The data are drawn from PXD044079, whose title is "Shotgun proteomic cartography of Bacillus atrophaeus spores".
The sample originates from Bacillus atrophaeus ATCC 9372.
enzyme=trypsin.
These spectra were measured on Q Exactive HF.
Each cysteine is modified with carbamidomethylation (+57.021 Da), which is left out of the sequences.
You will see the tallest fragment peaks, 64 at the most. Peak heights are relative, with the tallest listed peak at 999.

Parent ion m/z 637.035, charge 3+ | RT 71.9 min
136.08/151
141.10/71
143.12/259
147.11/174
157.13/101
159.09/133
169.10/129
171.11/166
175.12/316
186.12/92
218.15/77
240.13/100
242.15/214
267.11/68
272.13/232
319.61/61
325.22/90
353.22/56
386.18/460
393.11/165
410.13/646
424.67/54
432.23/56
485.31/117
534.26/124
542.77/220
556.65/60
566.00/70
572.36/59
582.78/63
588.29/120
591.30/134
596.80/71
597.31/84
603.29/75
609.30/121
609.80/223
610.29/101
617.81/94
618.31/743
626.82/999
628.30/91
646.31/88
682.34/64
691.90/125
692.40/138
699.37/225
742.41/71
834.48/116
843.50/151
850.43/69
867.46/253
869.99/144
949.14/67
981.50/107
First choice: GLAWVKVEQEGVKGPIAK
P(correct): 90%
Next best: none close
Matched intensity: 19%; Bond coverage: 6 of 17; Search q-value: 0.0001; Organism: Bacillus atrophaeus; Neutral mass: 1908.083 Da
Identified fragments:
143.12  a(2)
242.15  b(3)
147.11  y(1)
171.11  b(2)
869.99  y(16)++
692.40  y(13)++ iso1
159.09  W immonium
691.90  y(13)++
485.31  y(5)
834.48  y(15)++
218.15  y(2)
556.65  y(15)+++